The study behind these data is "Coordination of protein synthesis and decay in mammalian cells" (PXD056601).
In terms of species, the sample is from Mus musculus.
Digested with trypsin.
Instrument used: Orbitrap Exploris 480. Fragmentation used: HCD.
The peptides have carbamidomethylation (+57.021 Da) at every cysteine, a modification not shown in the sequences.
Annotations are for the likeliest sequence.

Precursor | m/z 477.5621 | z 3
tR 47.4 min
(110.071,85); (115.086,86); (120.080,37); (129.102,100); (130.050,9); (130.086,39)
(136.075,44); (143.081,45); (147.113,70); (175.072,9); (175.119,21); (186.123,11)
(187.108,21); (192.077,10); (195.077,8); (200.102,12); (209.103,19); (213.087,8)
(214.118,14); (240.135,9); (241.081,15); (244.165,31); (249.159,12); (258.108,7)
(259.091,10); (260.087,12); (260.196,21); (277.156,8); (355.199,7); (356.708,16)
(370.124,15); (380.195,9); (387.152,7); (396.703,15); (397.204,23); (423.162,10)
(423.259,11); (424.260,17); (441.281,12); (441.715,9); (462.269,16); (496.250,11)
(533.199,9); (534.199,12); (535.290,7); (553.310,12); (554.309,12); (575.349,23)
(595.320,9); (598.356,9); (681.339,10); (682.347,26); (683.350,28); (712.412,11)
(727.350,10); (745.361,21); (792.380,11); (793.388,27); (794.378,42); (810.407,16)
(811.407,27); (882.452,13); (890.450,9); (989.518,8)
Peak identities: immonium H (110.071); immonium F (120.080); y1-H2O+ (129.102); y1-NH3+ (130.086); y1+ (147.113); a2+ (175.072); y2+ (244.165); int. PEK (355.199); y5+ (598.356)
Proposed peptide: DSFMSQHPEKPK
Assignment confidence: 90%
Modifications: none | Explained intensity: 30% | Bonds covered: 3 of 11 | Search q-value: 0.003 | Species: Mus musculus | Order not shown by the fragments: D1-H7, P8-K10